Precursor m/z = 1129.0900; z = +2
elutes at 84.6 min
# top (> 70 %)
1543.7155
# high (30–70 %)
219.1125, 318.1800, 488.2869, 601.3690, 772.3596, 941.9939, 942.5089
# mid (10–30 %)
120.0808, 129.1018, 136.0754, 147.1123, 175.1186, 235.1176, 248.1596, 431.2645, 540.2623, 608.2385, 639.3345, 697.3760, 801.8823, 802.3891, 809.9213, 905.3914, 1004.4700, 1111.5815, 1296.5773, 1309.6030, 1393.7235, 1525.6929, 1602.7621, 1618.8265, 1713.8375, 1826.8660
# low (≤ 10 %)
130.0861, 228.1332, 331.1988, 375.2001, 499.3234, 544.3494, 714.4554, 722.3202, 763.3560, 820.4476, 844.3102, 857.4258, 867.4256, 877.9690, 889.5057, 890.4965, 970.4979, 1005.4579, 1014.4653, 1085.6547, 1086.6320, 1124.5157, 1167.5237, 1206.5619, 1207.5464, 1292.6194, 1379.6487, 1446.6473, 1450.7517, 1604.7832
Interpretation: AFVILGIPHSHSMLDVYETK (strong, 90%)
PTMs: none
Molecular formula: C104H161N25O29S
Calculated monoisotopic mass: 2256.1613 Da
Mass error: +1.8 ppm
Explained intensity: 56%
Backbone bonds with an ion: 12 of 19
Source protein: FAST kinase domain-containing protein 5, mitochondrial (FASTKD5, Q7L8L6)
Protein positions: 212-231
Taxon: Homo sapiens
Neutral mass: 2256.165 Da
Annotated peaks: y1 = 147.11 | y2 = 248.16 | y4 = 540.26 | y5 = 639.33 | y11 = 1309.60 | y12 = 1446.65 | y13 = 1543.72 | y13^2 = 772.36 | y15 = 1713.84 | y15^2 = 857.43 | y17^2 = 970.50 | b2 = 219.11 | b3 = 318.18 | b4 = 431.26 | b5 = 544.35 | b6 = 601.37 | b7 = 714.46 | b15 = 1618.83 | b15^2 = 809.92 | y1-H2O = 129.10 | y1-NH3 = 130.09 | y13-H2O = 1525.69 | y13-H2O^2 = 763.36 | internal PH = 235.12 | immonium F = 120.08 | immonium Y = 136.08

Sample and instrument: The sample was obtained from Homo sapiens. Sample details: run type: fraction series; strain: HEK293; material: cells; dose: 1 mg peptide; fraction: 04. Proteins were proteolysed with trypsin. MS/MS fragmentation: HCD.